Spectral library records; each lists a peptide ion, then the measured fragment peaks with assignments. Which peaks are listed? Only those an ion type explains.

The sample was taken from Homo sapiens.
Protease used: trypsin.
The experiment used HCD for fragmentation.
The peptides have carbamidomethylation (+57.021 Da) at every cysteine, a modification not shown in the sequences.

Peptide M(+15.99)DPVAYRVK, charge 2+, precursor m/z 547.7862
129.1021, 105 [y1-H2O] | 130.0861, 59 [y1-NH3] | 147.1129, 96 [y1] |
169.1333, 205 [internal PV-CO] | 197.1278, 90 [internal PV] | 199.0714, 134 [b2-CH4SO] |
235.0746, 72 [a2] | 245.0604, 51 [b2-H2O] | 263.0696, 387 [b2] |
268.1672, 28 [internal PVA] | 360.1261, 49 [b3] | 402.2857, 31 [y3] |
416.7602, 57 [y7^2] | 565.3446, 132 [y4] | 636.3815, 490 [y5] |
735.4495, 233 [y6] | 832.5029, 1000 [y7] | 947.5402, 121 [y8]
Assignment confidence: very strong

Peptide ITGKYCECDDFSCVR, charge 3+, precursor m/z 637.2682
120.0812, 253 [F immonium] | 133.0432, 84 [C(cam) immonium] | 136.0760, 168 [Y immonium] |
175.1194, 188 [y1] | 186.1238, 152 [internal GK] | 187.1444, 1000 [a2] |
215.1397, 149 [b2] | 254.1502, 94 [b3-H2O] | 324.1020, 46 [internal YC] |
434.2206, 48 [y3] | 450.2372, 84 [internal TGKY] | 521.2510, 198 [y4] |
668.3190, 286 [y5] | 783.3452, 152 [y6] | 898.3693, 112 [y7] |
1058.4073, 113 [y8] | 1187.4448, 82 [y9] | 1347.4706, 133 [y10] |
1510.5337, 68 [y11]
Assignment confidence: very strong